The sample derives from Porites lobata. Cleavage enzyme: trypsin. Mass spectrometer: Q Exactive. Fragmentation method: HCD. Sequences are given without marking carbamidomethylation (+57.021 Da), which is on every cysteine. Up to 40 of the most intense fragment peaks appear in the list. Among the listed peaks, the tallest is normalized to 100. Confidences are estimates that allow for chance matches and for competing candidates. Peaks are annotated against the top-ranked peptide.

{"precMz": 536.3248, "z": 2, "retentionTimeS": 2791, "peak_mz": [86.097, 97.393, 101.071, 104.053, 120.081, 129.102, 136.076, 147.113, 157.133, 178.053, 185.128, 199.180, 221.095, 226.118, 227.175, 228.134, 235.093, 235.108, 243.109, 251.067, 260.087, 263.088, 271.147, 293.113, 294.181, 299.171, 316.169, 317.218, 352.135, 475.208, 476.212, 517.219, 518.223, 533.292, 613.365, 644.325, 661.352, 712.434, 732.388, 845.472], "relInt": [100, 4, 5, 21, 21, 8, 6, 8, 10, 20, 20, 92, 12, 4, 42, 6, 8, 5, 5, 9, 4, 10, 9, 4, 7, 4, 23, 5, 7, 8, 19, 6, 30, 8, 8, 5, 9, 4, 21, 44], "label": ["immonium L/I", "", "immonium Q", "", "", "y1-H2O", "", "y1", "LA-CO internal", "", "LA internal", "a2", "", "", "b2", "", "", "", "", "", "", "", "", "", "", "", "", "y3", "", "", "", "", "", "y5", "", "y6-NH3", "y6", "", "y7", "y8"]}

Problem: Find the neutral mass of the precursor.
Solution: In daltons, 1070.635, from (m/z − 1.00728) × 2.

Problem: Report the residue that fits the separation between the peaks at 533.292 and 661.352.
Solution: The difference is 128.060, which corresponds to glutamine (Q), residue mass 128.059.

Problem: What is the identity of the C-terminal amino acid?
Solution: The residue is lysine (K).

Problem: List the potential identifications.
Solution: LILAQSEGLK [secure, 99%]

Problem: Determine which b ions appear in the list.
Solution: b2.